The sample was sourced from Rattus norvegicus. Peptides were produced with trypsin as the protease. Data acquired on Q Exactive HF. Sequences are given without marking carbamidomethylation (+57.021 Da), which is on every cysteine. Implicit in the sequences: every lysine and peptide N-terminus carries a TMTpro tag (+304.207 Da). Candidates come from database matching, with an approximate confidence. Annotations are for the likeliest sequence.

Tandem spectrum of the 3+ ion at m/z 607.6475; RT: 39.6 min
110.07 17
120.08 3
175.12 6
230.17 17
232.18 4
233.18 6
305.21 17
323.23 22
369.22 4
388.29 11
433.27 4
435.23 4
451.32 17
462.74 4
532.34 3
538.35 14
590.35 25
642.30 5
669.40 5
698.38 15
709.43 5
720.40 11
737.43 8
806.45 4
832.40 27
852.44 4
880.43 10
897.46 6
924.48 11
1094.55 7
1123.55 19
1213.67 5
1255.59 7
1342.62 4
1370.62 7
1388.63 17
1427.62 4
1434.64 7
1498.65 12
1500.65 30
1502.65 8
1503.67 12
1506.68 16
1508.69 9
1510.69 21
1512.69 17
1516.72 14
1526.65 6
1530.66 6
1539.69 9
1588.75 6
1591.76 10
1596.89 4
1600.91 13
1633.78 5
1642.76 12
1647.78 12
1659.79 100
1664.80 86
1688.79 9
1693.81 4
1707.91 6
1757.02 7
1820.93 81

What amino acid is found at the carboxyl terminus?
K, that is, lysine.

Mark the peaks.
120.08: imm(F), 305.21: intact tag, 369.22: b3++, 451.32: y1, 462.74: y5++, 538.35: y2, 642.30: b7++, 698.38: y3, 709.43: a3, 720.40: b3-NH3, 737.43: b3, 880.43: b4-NH3, 897.46: b4, 924.48: y5, 1123.55: b6, 1342.62: y8-H2O, 1370.62: b8, 1820.93: precursor

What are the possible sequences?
{"RFECPECSK": "99%"}

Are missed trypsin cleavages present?
1 skipped, after R1.

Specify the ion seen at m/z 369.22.
m/z 369.22 = b3++; the first 3 residues (RFE), charge 2+.